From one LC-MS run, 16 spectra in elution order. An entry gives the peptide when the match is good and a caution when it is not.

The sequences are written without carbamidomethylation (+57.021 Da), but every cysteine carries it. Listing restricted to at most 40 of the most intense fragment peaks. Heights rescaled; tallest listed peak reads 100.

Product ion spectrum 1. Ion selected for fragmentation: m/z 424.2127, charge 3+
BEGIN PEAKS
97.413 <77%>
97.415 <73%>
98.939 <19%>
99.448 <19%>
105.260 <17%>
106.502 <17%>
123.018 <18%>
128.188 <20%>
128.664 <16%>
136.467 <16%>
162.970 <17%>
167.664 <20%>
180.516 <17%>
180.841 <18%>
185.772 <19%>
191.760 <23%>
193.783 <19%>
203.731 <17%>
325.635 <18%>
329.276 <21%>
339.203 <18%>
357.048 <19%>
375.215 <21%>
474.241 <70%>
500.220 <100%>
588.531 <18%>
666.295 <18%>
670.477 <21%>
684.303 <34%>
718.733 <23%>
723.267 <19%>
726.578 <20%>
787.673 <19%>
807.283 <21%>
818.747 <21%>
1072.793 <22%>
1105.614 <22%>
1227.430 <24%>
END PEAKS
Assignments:
  474.241 y4
  500.220 b4
  684.303 b6
  666.295 b6-H2O
Best match: RNNDPSLQGNR (prob. 90%)
Bonds covered: 3 of 10
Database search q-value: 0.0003

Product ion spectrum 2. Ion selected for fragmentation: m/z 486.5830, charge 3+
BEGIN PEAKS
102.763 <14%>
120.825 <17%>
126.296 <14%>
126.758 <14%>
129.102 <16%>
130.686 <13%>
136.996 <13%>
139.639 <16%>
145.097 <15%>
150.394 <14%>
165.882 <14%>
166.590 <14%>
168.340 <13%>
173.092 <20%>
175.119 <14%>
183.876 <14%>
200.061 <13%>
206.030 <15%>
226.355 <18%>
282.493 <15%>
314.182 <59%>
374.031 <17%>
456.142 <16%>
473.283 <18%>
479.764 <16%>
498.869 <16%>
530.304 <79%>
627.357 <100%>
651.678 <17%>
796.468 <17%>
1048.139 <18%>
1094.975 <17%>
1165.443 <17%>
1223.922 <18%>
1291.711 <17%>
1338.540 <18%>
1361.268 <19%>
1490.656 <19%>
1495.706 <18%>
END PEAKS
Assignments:
  175.119 y1
  473.283 y5
  530.304 y6
  627.357 y7
  314.182 y7++
  173.092 b2
  145.097 a2
Best match: ATGKNETEPGGLGAR (prob. 90%)
Bonds covered: 5 of 14
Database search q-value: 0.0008

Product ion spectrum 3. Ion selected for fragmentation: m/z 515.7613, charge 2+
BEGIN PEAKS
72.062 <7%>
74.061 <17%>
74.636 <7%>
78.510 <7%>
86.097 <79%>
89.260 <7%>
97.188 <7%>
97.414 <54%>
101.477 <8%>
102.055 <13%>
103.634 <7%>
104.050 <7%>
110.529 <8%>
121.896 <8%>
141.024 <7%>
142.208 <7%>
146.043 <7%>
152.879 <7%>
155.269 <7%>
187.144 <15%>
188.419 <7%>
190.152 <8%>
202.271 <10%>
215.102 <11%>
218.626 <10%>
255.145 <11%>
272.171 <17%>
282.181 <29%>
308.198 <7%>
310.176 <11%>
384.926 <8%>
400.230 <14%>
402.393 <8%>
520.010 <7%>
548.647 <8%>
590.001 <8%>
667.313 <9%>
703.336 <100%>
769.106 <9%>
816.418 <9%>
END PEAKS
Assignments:
  272.171 y2
  703.336 y6
  816.418 y7
  215.102 b2
  255.145 y2-NH3
  310.176 b3-H2O
  86.097 imm L/I
  102.055 imm E
Best match: DVLQSESPR (prob. 90%)
Bonds covered: 3 of 8
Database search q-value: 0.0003

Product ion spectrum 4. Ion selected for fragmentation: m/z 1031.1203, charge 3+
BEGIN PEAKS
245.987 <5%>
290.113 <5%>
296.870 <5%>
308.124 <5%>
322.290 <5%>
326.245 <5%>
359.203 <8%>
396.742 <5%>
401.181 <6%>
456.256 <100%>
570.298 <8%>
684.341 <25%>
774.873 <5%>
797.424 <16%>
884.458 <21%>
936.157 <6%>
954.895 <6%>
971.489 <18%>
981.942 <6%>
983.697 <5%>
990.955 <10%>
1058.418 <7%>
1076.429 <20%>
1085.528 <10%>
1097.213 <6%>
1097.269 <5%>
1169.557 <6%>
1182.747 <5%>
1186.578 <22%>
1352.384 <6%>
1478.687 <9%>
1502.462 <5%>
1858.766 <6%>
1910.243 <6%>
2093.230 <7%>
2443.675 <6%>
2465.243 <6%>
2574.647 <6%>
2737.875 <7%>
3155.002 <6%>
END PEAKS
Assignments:
  359.203 y3
  456.256 y4
  570.298 y5
  684.341 y6
  797.424 y7
  884.458 y8
  971.489 y9
  1085.528 y10
  1186.578 y11
  1478.687 y13
  308.124 b3
  1169.557 y11-NH3
  990.955 y18-NH3++
  290.113 b3-H2O
  1076.429 b11-H2O
Best match: GSYSYGTSYGAPYGTTYETNSSINNPPSR (prob. 90%)
Bonds covered: 11 of 28
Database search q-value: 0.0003

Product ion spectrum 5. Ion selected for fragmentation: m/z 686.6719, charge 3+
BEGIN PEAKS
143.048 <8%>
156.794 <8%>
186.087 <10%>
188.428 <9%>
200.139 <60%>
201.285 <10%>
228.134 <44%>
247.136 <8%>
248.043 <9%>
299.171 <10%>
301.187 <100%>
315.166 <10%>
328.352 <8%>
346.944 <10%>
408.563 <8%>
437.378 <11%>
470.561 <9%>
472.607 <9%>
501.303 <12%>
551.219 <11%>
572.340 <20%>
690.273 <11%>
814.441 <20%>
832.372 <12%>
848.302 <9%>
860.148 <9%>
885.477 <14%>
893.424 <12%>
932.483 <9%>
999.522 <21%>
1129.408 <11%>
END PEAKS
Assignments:
  301.187 y3
  501.303 y5
  572.340 y6
  814.441 y9
  885.477 y10
  999.522 y11
  228.134 b2
  299.171 b3
  200.139 a2
  186.087 internal AN
  315.166 internal SLN
Best match: NLANNM(+15.99)GQSLNAGNAASLPGK (prob. 90%)
Bonds covered: 8 of 20
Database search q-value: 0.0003

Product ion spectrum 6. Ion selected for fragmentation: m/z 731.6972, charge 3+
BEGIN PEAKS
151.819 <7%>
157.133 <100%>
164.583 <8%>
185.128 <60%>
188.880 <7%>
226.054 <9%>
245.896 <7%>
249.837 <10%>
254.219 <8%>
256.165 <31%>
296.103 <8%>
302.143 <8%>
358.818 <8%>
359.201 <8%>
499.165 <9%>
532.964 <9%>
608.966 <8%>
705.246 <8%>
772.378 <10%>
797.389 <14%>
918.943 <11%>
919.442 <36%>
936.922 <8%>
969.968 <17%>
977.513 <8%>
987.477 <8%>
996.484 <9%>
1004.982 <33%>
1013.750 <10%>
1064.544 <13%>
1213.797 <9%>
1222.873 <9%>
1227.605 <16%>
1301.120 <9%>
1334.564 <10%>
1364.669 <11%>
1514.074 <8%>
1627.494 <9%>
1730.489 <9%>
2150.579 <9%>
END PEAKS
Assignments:
  977.513 y9
  1064.544 y10
  1227.605 y11
  1364.669 y12
  797.389 y15++
  918.943 y17++
  1004.982 y19++
  185.128 b2
  256.165 b3
  157.133 a2
Best match: ALATGWSAAHYSTEITVEGTK (prob. 90%)
Bonds covered: 8 of 20
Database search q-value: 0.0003

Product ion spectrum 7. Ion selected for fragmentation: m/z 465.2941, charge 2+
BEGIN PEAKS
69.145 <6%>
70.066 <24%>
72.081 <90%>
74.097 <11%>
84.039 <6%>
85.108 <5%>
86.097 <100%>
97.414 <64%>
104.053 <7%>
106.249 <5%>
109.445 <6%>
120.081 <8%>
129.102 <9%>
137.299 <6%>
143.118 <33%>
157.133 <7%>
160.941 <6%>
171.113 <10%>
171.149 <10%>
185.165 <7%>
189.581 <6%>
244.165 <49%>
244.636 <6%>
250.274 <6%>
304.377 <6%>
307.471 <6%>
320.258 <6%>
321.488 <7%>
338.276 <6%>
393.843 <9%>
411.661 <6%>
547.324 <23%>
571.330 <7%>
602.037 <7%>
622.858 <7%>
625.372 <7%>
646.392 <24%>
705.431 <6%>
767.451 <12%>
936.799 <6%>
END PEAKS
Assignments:
  244.165 y2
  547.324 y5
  646.392 y6
  171.113 b2
  129.102 y1-H2O
  143.118 a2
  70.066 imm P
  72.081 imm V
  86.097 imm L/I
  120.081 imm F
Best match: VAIVGVFPK (prob. 98%)
Bonds covered: 4 of 8
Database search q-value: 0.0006

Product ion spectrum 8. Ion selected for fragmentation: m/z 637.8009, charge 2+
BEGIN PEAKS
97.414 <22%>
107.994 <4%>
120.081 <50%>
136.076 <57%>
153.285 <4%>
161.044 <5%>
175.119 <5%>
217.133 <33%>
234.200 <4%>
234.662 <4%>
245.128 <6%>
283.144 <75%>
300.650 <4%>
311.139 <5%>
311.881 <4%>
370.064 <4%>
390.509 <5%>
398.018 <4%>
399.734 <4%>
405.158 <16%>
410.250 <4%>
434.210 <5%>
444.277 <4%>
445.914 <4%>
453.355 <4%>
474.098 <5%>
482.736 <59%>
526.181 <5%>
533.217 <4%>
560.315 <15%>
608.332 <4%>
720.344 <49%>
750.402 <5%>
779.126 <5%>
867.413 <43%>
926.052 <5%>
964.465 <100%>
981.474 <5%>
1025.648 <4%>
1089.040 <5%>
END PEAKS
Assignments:
  175.119 y1
  560.315 y5
  720.344 y6
  867.413 y7
  434.210 y7++
  964.465 y8
  482.736 y8++
  311.139 b2
  283.144 a2
  217.133 internal FP-CO
  245.128 internal FP
  405.158 internal PFC
  533.217 internal PFCQ
  120.081 imm F
  136.076 imm Y
Best match: YFPFCQVASR (prob. 99%)
Bonds covered: 5 of 9
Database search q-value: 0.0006

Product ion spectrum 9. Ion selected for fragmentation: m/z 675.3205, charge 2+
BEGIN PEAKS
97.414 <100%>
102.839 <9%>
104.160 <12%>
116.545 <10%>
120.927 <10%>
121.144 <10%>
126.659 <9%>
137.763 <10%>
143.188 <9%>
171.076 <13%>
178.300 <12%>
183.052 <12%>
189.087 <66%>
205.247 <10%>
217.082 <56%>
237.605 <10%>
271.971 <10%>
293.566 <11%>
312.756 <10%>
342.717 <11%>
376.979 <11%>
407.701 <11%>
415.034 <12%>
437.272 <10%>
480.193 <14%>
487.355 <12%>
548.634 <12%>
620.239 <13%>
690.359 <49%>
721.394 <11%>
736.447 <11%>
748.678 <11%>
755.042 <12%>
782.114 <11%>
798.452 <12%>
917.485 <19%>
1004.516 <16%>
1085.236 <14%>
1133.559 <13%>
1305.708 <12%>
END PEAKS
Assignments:
  690.359 y5
  917.485 y7
  1004.516 y8
  1133.559 y9
  217.082 b2
  189.087 a2
Best match: SEESNLCELLR (prob. 90%)
Bonds covered: 4 of 10
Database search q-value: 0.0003

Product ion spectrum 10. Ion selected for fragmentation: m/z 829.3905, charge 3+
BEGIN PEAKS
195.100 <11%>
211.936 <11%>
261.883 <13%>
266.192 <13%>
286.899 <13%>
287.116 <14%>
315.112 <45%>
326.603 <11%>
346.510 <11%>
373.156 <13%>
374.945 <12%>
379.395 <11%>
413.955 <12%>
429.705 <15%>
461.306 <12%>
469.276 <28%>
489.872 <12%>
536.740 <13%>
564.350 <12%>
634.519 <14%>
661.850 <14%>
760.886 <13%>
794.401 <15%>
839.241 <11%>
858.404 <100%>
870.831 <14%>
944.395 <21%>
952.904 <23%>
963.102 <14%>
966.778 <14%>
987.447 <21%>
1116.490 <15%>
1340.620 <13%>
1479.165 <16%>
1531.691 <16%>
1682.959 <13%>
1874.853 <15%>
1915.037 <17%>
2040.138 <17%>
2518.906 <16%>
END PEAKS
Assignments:
  858.404 y7
  429.705 y7++
  987.447 y8
  1116.490 y9
  952.904 y16++
  469.276 b6
  944.395 y16-NH3++
  564.350 b7-H2O
  315.112 internal PGC
Best match: GALGVAIPGCPETFEEPQEQSNR (prob. 60%) or another sequence or form (prob. 40%)

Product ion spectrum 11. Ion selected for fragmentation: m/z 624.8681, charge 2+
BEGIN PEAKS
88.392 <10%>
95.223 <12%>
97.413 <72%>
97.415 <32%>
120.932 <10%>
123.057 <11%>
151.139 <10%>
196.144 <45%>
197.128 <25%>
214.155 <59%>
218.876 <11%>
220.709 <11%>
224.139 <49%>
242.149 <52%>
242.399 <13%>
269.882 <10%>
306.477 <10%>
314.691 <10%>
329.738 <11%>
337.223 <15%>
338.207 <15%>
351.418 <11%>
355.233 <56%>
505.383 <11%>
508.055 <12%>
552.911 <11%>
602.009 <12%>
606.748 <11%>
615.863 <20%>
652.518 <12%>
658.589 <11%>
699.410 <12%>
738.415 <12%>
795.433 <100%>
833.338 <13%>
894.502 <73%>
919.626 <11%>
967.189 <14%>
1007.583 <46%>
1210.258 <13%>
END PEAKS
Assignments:
  738.415 y6
  795.433 y7
  894.502 y8
  1007.583 y9
  242.149 b2
  355.233 b3
  224.139 b2-H2O
  337.223 b3-H2O
  338.207 b3-NH3
  214.155 a2
  615.863 p-H2O++
Best match: QLLVGLVTSYR (prob. 90%)
Bonds covered: 4 of 10
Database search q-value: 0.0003

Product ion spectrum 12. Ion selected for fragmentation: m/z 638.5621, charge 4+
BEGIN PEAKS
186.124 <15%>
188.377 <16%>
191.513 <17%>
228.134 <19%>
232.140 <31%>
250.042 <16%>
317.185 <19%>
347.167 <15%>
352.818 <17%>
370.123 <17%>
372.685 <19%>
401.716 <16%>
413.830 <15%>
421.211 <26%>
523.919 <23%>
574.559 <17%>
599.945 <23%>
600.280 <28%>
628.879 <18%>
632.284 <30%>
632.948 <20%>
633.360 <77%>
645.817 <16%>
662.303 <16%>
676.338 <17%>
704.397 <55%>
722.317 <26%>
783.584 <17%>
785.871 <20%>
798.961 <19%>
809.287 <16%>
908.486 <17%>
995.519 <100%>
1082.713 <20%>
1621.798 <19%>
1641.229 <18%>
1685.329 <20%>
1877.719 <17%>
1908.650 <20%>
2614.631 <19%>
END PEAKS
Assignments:
  633.360 y5
  317.185 y5++
  704.397 y6
  908.486 y8
  995.519 y9
  186.124 b2
  722.317 b13++
Best match: GKQQEEENEGSNILSGFAPEFLK (prob. 90%)
Bonds covered: 6 of 22
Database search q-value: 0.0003

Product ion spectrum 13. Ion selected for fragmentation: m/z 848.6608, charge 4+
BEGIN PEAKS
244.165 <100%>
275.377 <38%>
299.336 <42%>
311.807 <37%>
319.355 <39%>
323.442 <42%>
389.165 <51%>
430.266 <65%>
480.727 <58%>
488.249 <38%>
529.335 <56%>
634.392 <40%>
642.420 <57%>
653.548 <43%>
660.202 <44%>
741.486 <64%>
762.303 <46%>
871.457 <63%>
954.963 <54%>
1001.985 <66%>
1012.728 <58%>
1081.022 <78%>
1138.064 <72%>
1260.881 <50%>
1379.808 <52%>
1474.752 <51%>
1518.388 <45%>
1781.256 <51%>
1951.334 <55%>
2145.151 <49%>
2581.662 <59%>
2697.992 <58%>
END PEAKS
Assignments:
  244.165 y2
  430.266 y4
  529.335 y5
  642.420 y6
  741.486 y7
  1001.985 y18++
  1081.022 y20++
Best match: AIECTGSIQASISAFECTHDGWGTAVLVSVPK (prob. 60%) or another sequence or form (prob. 40%)

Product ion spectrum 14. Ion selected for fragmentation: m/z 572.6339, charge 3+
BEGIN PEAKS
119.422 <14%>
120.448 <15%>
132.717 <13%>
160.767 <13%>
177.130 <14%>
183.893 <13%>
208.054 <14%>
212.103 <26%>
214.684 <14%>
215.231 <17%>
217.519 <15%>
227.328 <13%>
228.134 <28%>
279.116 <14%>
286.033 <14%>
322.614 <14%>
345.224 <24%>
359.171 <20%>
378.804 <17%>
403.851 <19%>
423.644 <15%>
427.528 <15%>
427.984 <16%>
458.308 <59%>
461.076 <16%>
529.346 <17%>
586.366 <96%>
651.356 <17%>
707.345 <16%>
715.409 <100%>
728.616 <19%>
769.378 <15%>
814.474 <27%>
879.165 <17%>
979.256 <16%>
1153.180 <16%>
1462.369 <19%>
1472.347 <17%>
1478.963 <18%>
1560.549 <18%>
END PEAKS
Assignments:
  345.224 y3
  458.308 y4
  529.346 y5
  586.366 y6
  715.409 y7
  814.474 y8
  228.134 b2
  359.171 internal PNF
Best match: LNPNFVGCVEGALGIR (prob. 90%)
Bonds covered: 7 of 15
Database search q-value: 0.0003

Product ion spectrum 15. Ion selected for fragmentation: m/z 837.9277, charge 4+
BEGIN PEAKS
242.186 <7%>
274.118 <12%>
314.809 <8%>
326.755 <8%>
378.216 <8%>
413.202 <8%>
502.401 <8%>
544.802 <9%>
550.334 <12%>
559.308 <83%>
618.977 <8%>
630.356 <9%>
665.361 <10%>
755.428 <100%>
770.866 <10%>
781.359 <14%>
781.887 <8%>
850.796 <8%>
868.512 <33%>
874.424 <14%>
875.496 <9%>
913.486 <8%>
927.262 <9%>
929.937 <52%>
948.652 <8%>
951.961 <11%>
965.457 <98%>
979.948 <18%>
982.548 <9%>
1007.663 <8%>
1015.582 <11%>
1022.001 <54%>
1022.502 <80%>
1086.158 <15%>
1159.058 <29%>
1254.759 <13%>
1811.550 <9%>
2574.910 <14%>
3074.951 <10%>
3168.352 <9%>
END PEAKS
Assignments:
  559.308 y5
  755.428 y7
  378.216 y7++
  868.512 y8
  1015.582 y9
  550.334 b5
  665.361 b6
  875.496 b8
  929.937 b17++
  965.457 b18++
  1022.001 b19++
  413.202 internal DPIS
  1022.502 b19++ M+1
Best match: LVTVHDPISCEHGDLGQALFGSFLPVPSLDK (prob. 90%)
Bonds covered: 10 of 30
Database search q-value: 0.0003

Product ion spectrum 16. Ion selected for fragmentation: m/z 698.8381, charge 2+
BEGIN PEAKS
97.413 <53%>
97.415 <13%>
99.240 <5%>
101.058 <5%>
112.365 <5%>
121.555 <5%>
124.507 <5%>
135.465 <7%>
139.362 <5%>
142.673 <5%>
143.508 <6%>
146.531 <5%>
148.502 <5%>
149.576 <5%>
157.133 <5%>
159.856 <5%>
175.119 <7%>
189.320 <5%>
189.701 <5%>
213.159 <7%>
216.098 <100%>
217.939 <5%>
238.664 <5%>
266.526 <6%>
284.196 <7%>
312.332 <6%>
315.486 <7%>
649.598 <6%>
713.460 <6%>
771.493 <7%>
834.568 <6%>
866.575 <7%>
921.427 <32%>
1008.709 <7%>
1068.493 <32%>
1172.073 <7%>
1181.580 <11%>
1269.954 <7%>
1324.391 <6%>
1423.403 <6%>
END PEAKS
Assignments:
  175.119 y1
  921.427 y7
  1068.493 y8
  1181.580 y9
  216.098 b2
Best match: TNIFSYFFMAR (prob. 90%)
Bonds covered: 4 of 10
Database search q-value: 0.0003

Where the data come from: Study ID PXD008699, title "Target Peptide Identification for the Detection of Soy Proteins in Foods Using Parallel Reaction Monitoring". The biological material was derived from Glycine max. Soy ingredients extracted in 50 mM Tris-HCl pH 8.6 with 6 M urea, 20 mM DTT, 1% PVPP; in-solution trypsin digestion, C18 spin column cleanup; LC-MS/MS top 10 data-dependent acquisition on Q Exactive Plus Orbitrap. Recorded for this sample: material: seed (soy ingredient); extract: Tris-HCl urea DTT PVPP buffer, tryptic digest. Proteins were subjected to digestion with trypsin. The spectra were recorded with HCD fragmentation.